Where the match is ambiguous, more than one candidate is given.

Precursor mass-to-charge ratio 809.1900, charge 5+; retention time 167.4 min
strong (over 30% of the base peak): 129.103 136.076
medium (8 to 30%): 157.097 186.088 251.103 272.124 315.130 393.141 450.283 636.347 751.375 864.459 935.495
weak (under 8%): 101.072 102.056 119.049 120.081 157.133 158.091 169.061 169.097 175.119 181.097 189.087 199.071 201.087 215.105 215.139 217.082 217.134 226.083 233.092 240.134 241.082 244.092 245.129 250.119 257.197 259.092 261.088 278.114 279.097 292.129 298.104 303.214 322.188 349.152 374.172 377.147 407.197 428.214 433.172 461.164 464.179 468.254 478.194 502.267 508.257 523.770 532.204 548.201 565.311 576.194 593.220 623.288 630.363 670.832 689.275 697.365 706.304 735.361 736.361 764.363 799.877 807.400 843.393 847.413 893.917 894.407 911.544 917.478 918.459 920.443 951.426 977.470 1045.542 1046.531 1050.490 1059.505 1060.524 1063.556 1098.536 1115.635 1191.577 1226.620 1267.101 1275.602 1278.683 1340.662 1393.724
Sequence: GVDYNAEIPFEKKPALGFYDTSEENYQALDADFRK selected as M+1
Probability: 0.85
PTMs: none | Protein's organism: Homo sapiens | Neutral mass: 4040.914 Da (M+1 peak) | Order not fixed by the main ion series: G1-V2, Y4-I8, P9-K13, P14-Y19, R34-K35
Peak identities: y2 (303.21); y3 (450.28); y4 (565.31); y5 (636.35); y6 (751.38); y7 (864.46); y8 (935.50); y8(2+) (468.25); y9 (1063.56); y10 (1226.62); y11 (1340.66); y11(2+) (670.83); y12(2+) (735.36); y13(2+) (799.88); y14(2+) (843.39); y15(2+) (893.92); y16(2+) (951.43); y22(2+) (1275.60); y27(3+) (1060.52); b2 (157.10); b3 (272.12); y3-NH3(2+) (217.13); y8-H2O (917.48); y9-H2O (1045.54); y9-NH3 (1046.53); y9-NH3(2+) (523.77); b5-NH3 (532.20); a2 (129.10); int(NA-CO) (158.09); int(PA) (169.10); int(NA) (186.09); int(TS) (189.09); int(DT-H2O) (199.07); int(AE) (201.09); int(VD) (215.11); int(DT) (217.08); int(EN-H2O) (226.08); int(EE-H2O) (241.08); int(EN) (244.09); int(PF) (245.13); int(YN-CO) (250.12); int(DY-CO) (251.10); int(KK) (257.20); int(EE) (259.09); int(YN) (278.11); int(DY) (279.10); int(YQ) (292.13); int(NAE) (315.13); int(YNA) (349.15); int(PFE) (374.17); int(DYN) (393.14); int(NAEI) (428.21); int(DYNA) (464.18); int(YNAE) (478.19); int(PFEK) (502.27); int(PFEKK) (630.36); Q immonium (101.07); E immonium (102.06); F immonium (120.08); Y immonium (136.08)

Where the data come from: Species: Homo sapiens. Conditions of this sample: material: peripheral blood mononuclear cells; treatment: inflammatory stimulation; extract: nuclear proteins; method: Q Exactive LC-MS/MS. Proteins were subjected to digestion with trypsin. Ions fragmented via HCD.